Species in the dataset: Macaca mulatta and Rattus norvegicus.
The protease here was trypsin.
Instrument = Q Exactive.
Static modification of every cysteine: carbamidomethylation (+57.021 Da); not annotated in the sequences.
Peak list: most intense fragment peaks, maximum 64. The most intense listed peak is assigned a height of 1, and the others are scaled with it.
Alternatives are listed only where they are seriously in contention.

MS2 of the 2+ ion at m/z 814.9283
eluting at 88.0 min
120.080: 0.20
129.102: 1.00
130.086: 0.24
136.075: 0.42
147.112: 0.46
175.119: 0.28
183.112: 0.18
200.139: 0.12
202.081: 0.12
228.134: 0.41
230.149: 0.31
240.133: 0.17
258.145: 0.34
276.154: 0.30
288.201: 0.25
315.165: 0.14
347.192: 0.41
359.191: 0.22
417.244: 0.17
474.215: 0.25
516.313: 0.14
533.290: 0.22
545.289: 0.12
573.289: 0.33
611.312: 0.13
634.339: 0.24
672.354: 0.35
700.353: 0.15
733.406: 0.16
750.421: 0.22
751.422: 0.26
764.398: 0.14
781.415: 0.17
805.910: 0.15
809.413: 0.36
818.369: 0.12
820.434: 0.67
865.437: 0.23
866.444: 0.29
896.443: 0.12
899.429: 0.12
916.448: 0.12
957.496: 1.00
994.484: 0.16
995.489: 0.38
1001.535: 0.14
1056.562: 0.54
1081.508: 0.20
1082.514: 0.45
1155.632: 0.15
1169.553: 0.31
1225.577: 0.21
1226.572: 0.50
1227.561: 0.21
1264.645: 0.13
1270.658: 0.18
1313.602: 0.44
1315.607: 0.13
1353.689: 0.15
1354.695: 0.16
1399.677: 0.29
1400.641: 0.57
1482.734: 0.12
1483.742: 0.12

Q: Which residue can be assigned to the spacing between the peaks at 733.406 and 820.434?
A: Measured gap 87.028 versus residue mass 87.032: a match to serine (S).

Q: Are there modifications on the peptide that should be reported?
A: Yes, it has deamidation on N4.

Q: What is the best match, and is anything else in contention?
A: TKEN(+0.98)VVHSVTSVAEK
Probability correct: 99%

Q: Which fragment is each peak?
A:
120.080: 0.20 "unassigned"
129.102: 1.00 "y1-H2O"
130.086: 0.24 "y1-NH3"
136.075: 0.42 "unassigned"
147.112: 0.46 "y1"
175.119: 0.28 "unassigned"
183.112: 0.18 "unassigned"
200.139: 0.12 "unassigned"
202.081: 0.12 "unassigned"
228.134: 0.41 "unassigned"
230.149: 0.31 "b2"
240.133: 0.17 "unassigned"
258.145: 0.34 "y2-H2O"
276.154: 0.30 "y2"
288.201: 0.25 "unassigned"
315.165: 0.14 "unassigned"
347.192: 0.41 "y3"
359.191: 0.22 "b3"
417.244: 0.17 "unassigned"
474.215: 0.25 "b4"
516.313: 0.14 "unassigned"
533.290: 0.22 "y5"
545.289: 0.12 "a5"
573.289: 0.33 "b5"
611.312: 0.13 "unassigned"
634.339: 0.24 "y6"
672.354: 0.35 "b6"
700.353: 0.15 "y13 2+"
733.406: 0.16 "y7"
750.421: 0.22 "unassigned"
751.422: 0.26 "unassigned"
764.398: 0.14 "y14 2+"
781.415: 0.17 "a7"
805.910: 0.15 "unassigned"
809.413: 0.36 "b7"
818.369: 0.12 "unassigned"
820.434: 0.67 "y8"
865.437: 0.23 "unassigned"
866.444: 0.29 "unassigned"
896.443: 0.12 "b8"
899.429: 0.12 "unassigned"
916.448: 0.12 "unassigned"
957.496: 1.00 "y9"
994.484: 0.16 "unassigned"
995.489: 0.38 "unassigned"
1001.535: 0.14 "unassigned"
1056.562: 0.54 "y10"
1081.508: 0.20 "unassigned"
1082.514: 0.45 "unassigned"
1155.632: 0.15 "y11"
1169.553: 0.31 "unassigned"
1225.577: 0.21 "unassigned"
1226.572: 0.50 "unassigned"
1227.561: 0.21 "unassigned"
1264.645: 0.13 "b12-H2O"
1270.658: 0.18 "y12"
1313.602: 0.44 "unassigned"
1315.607: 0.13 "unassigned"
1353.689: 0.15 "b13"
1354.695: 0.16 "b13 isotope"
1399.677: 0.29 "unassigned"
1400.641: 0.57 "unassigned"
1482.734: 0.12 "b14"
1483.742: 0.12 "b14 isotope"

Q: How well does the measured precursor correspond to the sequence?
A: That is an error of +0.2 ppm, since the calculated m/z is 814.9281.

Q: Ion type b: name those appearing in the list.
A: b2, b3, b4, b5, b6, b7, b8, b13 and b14.